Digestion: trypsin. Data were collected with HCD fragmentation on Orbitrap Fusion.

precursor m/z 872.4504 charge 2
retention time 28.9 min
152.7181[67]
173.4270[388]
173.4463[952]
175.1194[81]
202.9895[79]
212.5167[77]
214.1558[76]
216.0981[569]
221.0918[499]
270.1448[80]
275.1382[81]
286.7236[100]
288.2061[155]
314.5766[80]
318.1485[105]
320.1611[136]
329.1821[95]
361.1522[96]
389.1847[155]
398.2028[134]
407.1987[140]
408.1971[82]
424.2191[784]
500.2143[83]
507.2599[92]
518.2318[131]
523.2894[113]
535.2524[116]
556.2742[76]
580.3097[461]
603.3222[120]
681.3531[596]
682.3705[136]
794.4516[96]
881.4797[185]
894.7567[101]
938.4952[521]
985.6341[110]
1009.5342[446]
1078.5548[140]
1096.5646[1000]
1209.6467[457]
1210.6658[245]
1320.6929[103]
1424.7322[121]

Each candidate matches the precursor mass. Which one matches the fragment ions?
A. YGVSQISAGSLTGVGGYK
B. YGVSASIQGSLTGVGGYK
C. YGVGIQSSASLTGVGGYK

A, peptide YGVSQISAGSLTGVGGYK.

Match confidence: 99%
Fragment assignments:
y12: 1096.5646
y4: 424.2191
y7: 681.3531
SQ internal: 216.0981
y10: 938.4952
b2: 221.0918
y6: 580.3097
y13: 1209.6467
y11: 1009.5342
y9: 881.4797
b4-H2O: 389.1847
y12-H2O: 1078.5548
b4: 407.1987
b3: 320.1611
b5-NH3: 518.2318
y15: 1424.7322
b5: 535.2524
y5: 523.2894
b14: 1320.6929
y8: 794.4516
SQI internal: 329.1821
a5: 507.2599